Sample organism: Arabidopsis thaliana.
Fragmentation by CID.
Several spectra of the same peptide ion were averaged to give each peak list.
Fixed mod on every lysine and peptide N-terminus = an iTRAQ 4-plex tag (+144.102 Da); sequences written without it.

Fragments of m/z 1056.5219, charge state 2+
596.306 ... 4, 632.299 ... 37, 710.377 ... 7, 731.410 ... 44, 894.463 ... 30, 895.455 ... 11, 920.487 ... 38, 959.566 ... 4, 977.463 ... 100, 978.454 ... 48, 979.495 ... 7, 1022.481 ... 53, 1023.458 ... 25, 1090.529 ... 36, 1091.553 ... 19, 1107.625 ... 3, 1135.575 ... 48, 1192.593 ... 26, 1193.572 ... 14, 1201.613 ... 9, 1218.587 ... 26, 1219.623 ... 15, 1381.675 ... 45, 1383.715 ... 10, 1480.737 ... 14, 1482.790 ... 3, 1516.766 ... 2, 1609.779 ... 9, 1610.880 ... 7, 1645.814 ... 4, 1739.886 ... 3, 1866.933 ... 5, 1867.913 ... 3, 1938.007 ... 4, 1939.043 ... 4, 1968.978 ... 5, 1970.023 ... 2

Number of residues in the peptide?
Residues: 17.

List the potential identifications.
TGAEEVYQLGPLNEYER
Reliability: 99%

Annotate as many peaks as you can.
632.299 is b5, 977.463 is y8, 978.454 is y8 iso1, 1022.481 is b8, 1090.529 is y9, 1135.575 is b9, 1192.593 is b10, 1218.587 is y10, 1381.675 is y11, 1480.737 is y12, 1516.766 is b13, 1609.779 is y13, 1645.814 is b14

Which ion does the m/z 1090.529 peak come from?
The annotation at m/z 1090.529 is y9, which stands for the last 9 residues (LGPLNEYER), charge 1+.

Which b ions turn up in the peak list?
b5, b8, b9, b10, b13 and b14.